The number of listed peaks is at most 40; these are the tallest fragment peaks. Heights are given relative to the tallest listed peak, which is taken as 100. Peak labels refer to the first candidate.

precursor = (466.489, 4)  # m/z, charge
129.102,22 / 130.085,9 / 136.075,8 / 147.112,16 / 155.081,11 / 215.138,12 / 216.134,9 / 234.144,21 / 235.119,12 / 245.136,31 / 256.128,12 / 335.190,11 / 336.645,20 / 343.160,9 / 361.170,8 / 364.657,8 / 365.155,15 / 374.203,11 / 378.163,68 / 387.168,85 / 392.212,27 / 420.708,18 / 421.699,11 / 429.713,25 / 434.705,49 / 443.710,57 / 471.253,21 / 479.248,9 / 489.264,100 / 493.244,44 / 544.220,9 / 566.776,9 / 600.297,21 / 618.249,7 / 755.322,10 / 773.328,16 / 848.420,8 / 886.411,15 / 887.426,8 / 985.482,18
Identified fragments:
y1 +K: 147.11
y2 +S: 234.14
y3 +T: 335.19
y4 +G: 392.21
y5 +P: 489.26
y5^2: 245.14
b2 +HP: 235.12
b5 +GDH: 544.22
b6^2 +Q: 336.65
b7 +T: 773.33
b7^2: 387.17
b8 +I: 886.41
b8^2: 443.71
b9 +V: 985.48
b9^2: 493.24
b10^2 +F: 566.78
y1-H2O: 129.10
y1-NH3: 130.09
y2-H2O: 216.13
y4-H2O: 374.20
y5-H2O: 471.25
y6-H2O: 600.30
b7-H2O: 755.32
b7-H2O^2: 378.16
b8-H2O^2: 434.71
int. PG: 155.08
int. TI: 215.14
int. PGT: 256.13
int. PGTS: 343.16
Putative peptide: HPGDHQTIVFLEPGTSK
P(correct): 0.99
Close rivals: none
Chemical formula: C83H127N23O26
Calculated monoisotopic mass: 1861.9323 Da
Matched intensity: 86%
Bonds covered: 12 of 16
Protein's organism: Mytilus edulis
Precursor neutral mass: 1861.927 Da

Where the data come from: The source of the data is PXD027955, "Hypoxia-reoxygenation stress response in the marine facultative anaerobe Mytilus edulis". Sample organism: Mytilus edulis. Sample conditions: material: digestive gland mitochondria; extract: phosphoprotein enrichment; treatment: normoxic control. The protein sample was treated with trypsin for digestion. The data come from Q Exactive.